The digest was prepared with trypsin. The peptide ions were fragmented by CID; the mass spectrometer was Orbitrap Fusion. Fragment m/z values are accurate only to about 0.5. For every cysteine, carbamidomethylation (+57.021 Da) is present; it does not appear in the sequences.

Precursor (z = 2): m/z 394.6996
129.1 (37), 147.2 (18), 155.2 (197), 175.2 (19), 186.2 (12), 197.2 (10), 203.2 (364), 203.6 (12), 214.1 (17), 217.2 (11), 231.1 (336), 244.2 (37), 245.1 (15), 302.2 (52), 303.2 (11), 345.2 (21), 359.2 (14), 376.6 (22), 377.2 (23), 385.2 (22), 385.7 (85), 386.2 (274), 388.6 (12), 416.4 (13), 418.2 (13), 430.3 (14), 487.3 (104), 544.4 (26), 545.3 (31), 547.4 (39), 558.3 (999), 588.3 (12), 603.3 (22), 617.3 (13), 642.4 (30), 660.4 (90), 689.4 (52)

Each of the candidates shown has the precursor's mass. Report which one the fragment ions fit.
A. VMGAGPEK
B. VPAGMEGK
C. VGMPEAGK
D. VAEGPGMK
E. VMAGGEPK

Selected: E, VMAGGEPK. Number of matched b and y ions: 9 for A, 5 for B, 5 for C, 5 for D and 13 for E.

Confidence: high, 99%
What each peak is:
129.1	y1-H2O
147.2	y1
203.2	a2
231.1	b2
244.2	y2
302.2	b3
345.2	y7^2
359.2	b4
385.7	parent-H2O^2
487.3	y5
545.3	b6
558.3	y6
642.4	b7
689.4	y7